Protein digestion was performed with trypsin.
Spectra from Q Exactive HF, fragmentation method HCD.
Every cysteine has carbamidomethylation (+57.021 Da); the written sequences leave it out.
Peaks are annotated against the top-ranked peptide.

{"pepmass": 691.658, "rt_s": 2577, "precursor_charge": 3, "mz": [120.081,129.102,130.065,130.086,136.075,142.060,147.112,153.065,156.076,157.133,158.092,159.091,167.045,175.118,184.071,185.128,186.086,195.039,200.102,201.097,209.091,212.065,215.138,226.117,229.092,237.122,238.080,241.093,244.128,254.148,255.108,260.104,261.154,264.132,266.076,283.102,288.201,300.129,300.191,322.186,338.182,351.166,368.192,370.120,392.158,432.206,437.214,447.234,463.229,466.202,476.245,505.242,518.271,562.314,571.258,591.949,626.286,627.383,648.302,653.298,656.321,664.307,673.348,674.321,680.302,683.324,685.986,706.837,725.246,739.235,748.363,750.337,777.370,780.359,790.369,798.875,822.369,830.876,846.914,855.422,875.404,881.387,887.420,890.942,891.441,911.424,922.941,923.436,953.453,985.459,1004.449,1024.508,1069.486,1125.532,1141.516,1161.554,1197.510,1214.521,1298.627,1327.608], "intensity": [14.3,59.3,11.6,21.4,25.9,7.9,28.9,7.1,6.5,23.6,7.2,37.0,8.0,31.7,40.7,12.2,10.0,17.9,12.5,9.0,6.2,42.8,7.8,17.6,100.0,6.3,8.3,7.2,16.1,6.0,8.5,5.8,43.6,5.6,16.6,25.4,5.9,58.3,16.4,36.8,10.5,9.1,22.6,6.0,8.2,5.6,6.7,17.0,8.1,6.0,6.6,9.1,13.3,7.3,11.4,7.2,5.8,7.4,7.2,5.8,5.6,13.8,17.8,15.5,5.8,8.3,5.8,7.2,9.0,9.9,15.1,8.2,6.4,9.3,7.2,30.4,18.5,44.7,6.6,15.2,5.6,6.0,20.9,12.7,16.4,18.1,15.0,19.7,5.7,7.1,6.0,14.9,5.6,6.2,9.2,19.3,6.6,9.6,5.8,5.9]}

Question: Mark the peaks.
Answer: 129.102 y1-H2O; 130.086 y1-NH3; 136.075 imm. Y; 147.112 y1; 157.133 int AI-CO; 158.092 int NA-CO; 159.091 imm. W; 185.128 int AI; 186.086 int NA; 201.097 a2; 212.065 b2-NH3; 215.138 int IT; 229.092 b2; 244.128 y2-NH3; 261.154 y2; 283.102 b3-NH3; 300.129 b3; 447.234 y3; 518.271 y4; 591.949 y14+++; 685.986 p-NH3+++; 706.837 y11++; 748.363 y6; 780.359 y12++; 798.875 y13-CH4SO++; 822.369 y13-NH3++; 830.876 y13++; 855.422 y14-CH4SO++; 887.420 y14++; 890.942 y15-CH4SO++; 891.441 y15-CH4SO++ isotope; 911.424 y7; 922.941 y15++; 923.436 y15++ isotope; 985.459 b9-CH4SO; 1024.508 y8; 1161.554 y9; 1298.627 y10

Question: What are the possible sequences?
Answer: NNAITM[+15.9949]NHHLYTEAWNK [confident, 99%]